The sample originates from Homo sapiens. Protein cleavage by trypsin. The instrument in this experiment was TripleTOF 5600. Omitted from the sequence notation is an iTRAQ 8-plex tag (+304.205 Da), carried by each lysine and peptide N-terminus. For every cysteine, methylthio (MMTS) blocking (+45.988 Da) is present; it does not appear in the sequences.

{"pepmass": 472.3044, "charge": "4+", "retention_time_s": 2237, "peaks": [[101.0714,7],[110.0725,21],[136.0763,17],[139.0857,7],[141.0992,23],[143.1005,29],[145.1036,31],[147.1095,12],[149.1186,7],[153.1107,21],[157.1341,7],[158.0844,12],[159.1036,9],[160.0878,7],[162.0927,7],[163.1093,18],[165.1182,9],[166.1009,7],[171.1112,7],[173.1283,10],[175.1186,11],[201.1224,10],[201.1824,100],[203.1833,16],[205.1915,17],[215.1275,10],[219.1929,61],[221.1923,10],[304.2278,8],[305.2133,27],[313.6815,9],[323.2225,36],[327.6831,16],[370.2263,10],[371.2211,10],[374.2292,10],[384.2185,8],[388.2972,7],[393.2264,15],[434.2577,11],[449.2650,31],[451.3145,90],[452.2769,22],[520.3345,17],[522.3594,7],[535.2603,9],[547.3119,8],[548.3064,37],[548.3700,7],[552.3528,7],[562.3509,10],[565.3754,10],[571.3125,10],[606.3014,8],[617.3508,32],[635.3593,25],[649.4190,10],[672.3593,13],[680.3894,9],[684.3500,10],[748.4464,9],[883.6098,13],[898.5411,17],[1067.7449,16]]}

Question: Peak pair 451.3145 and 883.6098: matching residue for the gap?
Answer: That is a gap of 432.2953, so it matches lysine (K) with an iTRAQ 8-plex tag (residue mass 432.3003).

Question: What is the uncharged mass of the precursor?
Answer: That works out to 1885.188 Da: (m/z − 1.00728) × 4.

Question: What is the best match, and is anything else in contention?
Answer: SGVSLAALKK
Reliability: fairly high, 90%

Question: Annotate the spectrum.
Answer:
ion	m/z
y1 +K	451.3145
y2 +K	883.6098
y4 +AL	1067.7449
b2 +SG	449.2650
b4 +VS	635.3593
b5 +L	748.4464
b4-18	617.3508
a3	520.3345
intact tag	305.2133

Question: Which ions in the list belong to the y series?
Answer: y1, y2 and y4.

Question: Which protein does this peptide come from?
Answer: Histone H1.4 (H1-4, P10412), residues 55 to 64; it is shared, with other genes numbering 2.

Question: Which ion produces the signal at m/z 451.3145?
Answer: You are looking at y1 at m/z 451.3145, which corresponds to the last residue (K), charge 1+.

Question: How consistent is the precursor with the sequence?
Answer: m/z calculated: 472.3105. Resulting error: -12.9 ppm.